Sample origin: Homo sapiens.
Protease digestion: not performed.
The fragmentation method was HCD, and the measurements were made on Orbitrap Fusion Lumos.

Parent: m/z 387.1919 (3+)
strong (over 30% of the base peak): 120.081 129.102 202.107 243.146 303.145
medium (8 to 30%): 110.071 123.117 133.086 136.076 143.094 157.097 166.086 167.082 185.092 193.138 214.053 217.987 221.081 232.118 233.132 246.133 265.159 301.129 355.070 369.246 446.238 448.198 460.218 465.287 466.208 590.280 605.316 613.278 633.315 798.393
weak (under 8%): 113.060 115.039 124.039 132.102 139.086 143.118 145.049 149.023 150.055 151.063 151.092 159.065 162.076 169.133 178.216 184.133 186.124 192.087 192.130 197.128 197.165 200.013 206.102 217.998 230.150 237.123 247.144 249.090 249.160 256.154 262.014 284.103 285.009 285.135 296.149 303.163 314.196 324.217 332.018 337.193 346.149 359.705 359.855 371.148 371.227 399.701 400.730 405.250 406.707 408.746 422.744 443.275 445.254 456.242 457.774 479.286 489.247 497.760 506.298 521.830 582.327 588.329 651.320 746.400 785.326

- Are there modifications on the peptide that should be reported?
  Yes, the peptide is modified: oxidation on M2.

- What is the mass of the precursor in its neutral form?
  Taking the proton mass 1.00728 off the m/z and then multiplying by 3 gives 1158.554 Da.

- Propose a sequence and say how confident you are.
  TM[Oxidation]LGKFYHF
Match confidence: 99%

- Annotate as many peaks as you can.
  110.071 -> immonium H; 120.081 -> immonium F; 136.076 -> immonium Y; 166.086 -> y1; 185.092 -> b2-CH4SO; 249.090 -> b2; 285.135 -> y2-H2O; 303.145 -> y2; 399.701 -> y6^2; 448.198 -> y3-H2O; 456.242 -> y7^2; 466.208 -> y3; 613.278 -> y4; 798.393 -> y6